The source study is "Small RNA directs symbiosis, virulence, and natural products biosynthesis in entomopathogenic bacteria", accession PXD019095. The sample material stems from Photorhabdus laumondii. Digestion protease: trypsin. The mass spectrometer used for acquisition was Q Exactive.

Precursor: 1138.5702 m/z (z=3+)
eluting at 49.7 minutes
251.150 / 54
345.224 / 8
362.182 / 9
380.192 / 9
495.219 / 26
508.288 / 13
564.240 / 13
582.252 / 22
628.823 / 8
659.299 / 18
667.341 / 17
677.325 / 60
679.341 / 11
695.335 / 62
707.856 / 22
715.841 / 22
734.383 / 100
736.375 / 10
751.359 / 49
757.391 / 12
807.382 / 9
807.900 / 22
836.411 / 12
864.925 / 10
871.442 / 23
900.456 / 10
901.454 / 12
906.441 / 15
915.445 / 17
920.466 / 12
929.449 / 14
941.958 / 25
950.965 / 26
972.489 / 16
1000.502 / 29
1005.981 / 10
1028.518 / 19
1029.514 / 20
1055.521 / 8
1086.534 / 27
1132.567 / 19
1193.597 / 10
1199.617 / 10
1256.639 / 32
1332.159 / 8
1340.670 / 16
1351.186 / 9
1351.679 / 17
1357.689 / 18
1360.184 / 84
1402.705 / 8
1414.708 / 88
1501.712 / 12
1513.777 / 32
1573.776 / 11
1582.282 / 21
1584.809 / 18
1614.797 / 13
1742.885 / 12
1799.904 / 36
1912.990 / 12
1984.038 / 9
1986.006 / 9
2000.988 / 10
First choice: HIEDSIPHVC[+57.0215]ELALGGTAVGTGLNTHPEYAVR
Reliability: confident, 99%
Elemental formula: C148H233N43O48S | Calculated monoisotopic mass: 3412.6834 Da | Precursor mass error: +1.6 ppm | Bond coverage: 25 of 31 | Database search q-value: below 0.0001 | Precursor neutral mass: 3412.689 Da | Order not fixed by the main ion series: H1-I2, P7-H8, C10-E11, P27-E28, A30-R32
Peak labels:
ion	m/z
y6	734.383
y13	1414.708
y26^2+	1360.184
b6	695.335
b6-H2O	677.325
b2	251.150
b13^2+	751.359
y18	1799.904
y14	1513.777
y11	1256.639
b19^2+	1000.502
y9	1086.534
b18^2+	950.965
b4	495.219
b18-H2O^2+	941.958
y7	871.442
b12^2+	715.841
b14^2+	807.900
b5	582.252
y13^2+	707.856
y30^2+	1582.282
b9 iso1	1029.514
parent-H2O^3+	1132.567
b9	1028.518
b11^2+	659.299
y12	1357.689
y15	1584.809
y26-NH3^2+	1351.679
b17^2+	915.445
a6	667.341
b26^2+	1340.670
y8	972.489
b17-H2O^2+	906.441
b8	929.449
b14	1614.797
y4	508.288
b5-H2O	564.240
a8	901.454
y19	1912.990
y14^2+	757.391
b15^2+	836.411
y17	1742.885
b13	1501.712
y12^2+	679.341
y30-NH3^2+	1573.776
b16^2+	864.925
y10	1199.617
y23^2+	1193.597
y18^2+	900.456
b3	380.192
y26-H2O^2+	1351.186
b3-H2O	362.182
y20	1984.038
b26-NH3^2+	1332.159
y11^2+	628.823
y3	345.224